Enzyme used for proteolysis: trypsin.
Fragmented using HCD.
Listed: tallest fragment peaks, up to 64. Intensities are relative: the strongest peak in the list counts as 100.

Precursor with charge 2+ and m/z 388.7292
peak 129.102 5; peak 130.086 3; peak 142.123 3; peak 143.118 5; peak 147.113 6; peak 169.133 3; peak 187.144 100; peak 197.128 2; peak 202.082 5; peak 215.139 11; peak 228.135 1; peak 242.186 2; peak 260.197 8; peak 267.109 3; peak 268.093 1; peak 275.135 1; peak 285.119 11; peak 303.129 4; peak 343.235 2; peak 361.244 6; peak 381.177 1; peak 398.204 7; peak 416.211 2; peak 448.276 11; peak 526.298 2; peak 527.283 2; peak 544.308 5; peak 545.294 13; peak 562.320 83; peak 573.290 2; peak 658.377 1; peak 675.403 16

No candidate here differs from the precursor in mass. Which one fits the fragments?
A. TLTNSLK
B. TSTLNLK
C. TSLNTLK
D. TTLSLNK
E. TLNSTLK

Best fit: E
b and y ion matches: 5 for A, 3 for B, 5 for C, 2 for D and 8 for E.

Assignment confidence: 0.99
Peak annotations: 187.144 [a2] | 562.320 [y5] | 675.403 [y6] | 545.294 [y5-NH3] | 285.119 [internal-NST-H2O] | 215.139 [b2] | 448.276 [y4] | 260.197 [y2] | 398.204 [b4-H2O] | 361.244 [y3] | 147.113 [y1] | 202.082 [internal-NS] | 129.102 [y1-H2O] | 544.308 [y5-H2O] | 303.129 [internal-NST] | 130.086 [y1-NH3] | 416.211 [b4] | 197.128 [b2-H2O] | 242.186 [y2-H2O] | 343.235 [y3-H2O] | 658.377 [y6-NH3] | 228.135 [internal-LN]